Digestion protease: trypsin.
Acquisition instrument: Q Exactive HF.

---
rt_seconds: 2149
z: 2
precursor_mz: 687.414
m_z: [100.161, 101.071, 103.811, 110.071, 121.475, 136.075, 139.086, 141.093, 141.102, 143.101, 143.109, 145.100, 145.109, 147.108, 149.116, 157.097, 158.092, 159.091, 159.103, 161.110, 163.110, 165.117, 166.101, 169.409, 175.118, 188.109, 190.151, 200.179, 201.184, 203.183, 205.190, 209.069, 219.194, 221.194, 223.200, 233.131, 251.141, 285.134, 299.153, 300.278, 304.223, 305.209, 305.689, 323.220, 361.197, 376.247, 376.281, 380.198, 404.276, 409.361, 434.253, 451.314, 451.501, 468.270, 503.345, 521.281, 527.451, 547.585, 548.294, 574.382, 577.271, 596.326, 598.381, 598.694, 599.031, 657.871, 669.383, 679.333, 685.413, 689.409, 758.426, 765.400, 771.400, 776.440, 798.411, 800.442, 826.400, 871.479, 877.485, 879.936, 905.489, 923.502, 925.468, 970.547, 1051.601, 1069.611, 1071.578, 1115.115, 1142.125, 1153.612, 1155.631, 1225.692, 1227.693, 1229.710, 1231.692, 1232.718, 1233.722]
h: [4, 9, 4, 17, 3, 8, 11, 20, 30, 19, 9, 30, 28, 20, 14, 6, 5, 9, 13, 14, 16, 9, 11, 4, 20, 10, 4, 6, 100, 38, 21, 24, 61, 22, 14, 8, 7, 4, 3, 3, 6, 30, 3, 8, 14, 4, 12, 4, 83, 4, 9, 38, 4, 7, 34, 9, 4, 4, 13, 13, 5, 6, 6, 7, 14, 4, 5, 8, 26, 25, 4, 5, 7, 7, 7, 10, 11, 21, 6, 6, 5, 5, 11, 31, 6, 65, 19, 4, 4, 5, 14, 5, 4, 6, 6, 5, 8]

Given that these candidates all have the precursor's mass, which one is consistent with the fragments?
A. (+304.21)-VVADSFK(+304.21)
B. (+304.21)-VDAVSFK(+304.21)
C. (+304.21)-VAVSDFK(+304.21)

A, (+304.21)-VVADSFK(+304.21). b and y ions matched to peaks: 12 for A, 8 for B and 8 for C.

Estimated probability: 0.99
What each peak is: 451.314 y1; 598.381 y2; 685.413 y3; 800.442 y4; 871.479 y5; 970.547 y6; 404.276 b1; 503.345 b2; 574.382 b3; 689.409 b4; 776.440 b5; 923.502 b6; 758.426 b5-H2O; 905.489 b6-H2O; 376.281 a1; 305.209 intact tag